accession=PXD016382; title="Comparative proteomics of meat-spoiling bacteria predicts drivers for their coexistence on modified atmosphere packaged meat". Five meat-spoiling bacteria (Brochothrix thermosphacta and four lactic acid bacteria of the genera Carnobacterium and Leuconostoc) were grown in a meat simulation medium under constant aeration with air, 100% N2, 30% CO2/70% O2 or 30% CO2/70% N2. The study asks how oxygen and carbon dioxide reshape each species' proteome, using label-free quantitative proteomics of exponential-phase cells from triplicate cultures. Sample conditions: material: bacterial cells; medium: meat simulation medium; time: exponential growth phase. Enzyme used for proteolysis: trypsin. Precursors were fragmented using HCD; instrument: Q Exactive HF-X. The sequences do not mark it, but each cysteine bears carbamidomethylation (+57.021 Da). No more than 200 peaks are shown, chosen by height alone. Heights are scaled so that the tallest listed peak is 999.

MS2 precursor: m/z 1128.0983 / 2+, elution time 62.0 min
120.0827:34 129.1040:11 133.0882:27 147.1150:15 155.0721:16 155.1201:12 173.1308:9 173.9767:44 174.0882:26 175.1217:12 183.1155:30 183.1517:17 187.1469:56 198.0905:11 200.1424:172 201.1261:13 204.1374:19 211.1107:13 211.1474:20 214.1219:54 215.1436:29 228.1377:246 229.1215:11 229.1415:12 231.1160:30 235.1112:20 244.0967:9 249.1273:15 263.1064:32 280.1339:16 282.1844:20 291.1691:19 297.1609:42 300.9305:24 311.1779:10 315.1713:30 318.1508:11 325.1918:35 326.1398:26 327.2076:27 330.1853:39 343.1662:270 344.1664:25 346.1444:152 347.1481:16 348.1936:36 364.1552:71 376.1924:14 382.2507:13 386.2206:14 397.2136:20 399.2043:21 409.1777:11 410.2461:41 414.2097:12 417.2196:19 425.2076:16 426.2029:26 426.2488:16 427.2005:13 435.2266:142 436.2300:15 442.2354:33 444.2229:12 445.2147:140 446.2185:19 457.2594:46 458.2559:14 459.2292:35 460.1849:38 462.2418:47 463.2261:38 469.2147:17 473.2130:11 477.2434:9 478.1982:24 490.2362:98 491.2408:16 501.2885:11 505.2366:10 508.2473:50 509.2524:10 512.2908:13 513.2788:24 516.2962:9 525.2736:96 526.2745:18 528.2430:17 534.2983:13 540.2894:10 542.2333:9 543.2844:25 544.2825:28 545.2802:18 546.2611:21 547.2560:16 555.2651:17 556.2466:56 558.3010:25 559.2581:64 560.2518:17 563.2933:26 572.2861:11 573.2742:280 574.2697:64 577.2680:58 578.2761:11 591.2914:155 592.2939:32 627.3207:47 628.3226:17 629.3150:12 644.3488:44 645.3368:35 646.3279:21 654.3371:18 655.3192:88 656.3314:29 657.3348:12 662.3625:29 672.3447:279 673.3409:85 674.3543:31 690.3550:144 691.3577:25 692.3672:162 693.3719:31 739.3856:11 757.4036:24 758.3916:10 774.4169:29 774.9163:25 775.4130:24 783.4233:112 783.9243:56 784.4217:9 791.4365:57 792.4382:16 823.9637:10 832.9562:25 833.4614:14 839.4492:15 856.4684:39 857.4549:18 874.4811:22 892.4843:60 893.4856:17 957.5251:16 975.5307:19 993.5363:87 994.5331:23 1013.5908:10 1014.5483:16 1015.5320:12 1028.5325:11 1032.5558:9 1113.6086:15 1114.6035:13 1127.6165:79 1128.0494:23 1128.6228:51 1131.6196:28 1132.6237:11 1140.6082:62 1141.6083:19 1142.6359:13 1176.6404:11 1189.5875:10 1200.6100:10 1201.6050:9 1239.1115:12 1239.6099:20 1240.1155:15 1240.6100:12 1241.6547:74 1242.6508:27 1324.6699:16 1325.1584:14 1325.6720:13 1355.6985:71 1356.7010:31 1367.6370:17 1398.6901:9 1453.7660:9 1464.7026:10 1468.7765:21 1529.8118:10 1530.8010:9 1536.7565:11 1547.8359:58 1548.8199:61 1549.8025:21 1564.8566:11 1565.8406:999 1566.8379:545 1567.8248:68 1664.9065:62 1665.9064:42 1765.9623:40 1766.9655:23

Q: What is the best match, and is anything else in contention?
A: NIDFTVPLNTFTTVTGVSGSGK (confident)

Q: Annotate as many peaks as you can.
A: y1 147.1150; y2 204.1374; y3 291.1691; y4 348.1936; y5 435.2266; y6 534.2983; y8 692.3672; y9 791.4365; y10 892.4843; y11 993.5363; y12 1140.6082; y13 1241.6547; y14 1355.6985; y15 1468.7765; y16 1565.8406; y16 2+ 783.4233; y17 1664.9065; y17 2+ 832.9562; y18 1765.9623; b2 228.1377; b3 343.1662; b4 490.2362; b5 591.2914; b6 690.3550; b9 1014.5483; y1-H2O 129.1040; y4-H2O 330.1853; y5-H2O 417.2196; y8-H2O 674.3543; y11-H2O 975.5307; y16-H2O 1547.8359; y16-NH3 1548.8199; y16-H2O 2+ 774.4169; y18-H2O 2+ 874.4811; b2-NH3 211.1107; b3-NH3 326.1398; b4-NH3 473.2130; b5-H2O 573.2742; b6-H2O 672.3447; a2 200.1424; a3 315.1713; a4 462.2418; a5 563.2933; a6 662.3625; TV-CO internal 173.1308; TV-H2O internal 183.1155; PL-CO internal 183.1517; TV internal 201.1261; PL internal 211.1474; ID internal 229.1215; FT-H2O internal 231.1160; DF-CO internal 235.1112; FT internal 249.1273; DF internal 263.1064; PLN internal 325.1918; DFT-H2O internal 346.1444; DFT internal 364.1552; IDF internal 376.1924; DFTV internal 463.2261; IDFT internal 477.2434; Imm-F 120.0827; b2 M+1 229.1415; b3 M+1 344.1664; DFT-H2O internal M+1 347.1481; y5 M+1 436.2300; b4 M+1 491.2408; b5 M+1 592.2939; b6 M+1 691.3577; y8 M+1 693.3719; y16-H2O 2+ M+1 774.9163; y16-H2O 2+ M+2 775.4130; y16 2+ M+1 783.9243; y16 2+ M+2 784.4217; y9 M+1 792.4382; y17 2+ M+1 833.4614; y10 M+1 893.4856; y11 M+1 994.5331; y12 M+1 1141.6083; y13 M+1 1242.6508; y14 M+1 1356.7010; y16 M+1 1566.8379; y17 M+1 1665.9064; y18 M+1 1766.9655

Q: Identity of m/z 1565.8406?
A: m/z 1565.8406 = y16; the last 16 residues (PLNTFTTVTGVSGSGK), charge 1+.

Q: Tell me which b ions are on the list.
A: b2, b3, b4, b5, b6 and b9.

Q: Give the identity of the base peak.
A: The peak at m/z 1565.8406 belongs to y16, i.e. the last 16 residues (PLNTFTTVTGVSGSGK), charge 1+.

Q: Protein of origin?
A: UvrABC system protein A (uvrA, A0A2X0SCH9, Brochothrix thermosphacta), residues 625 to 646.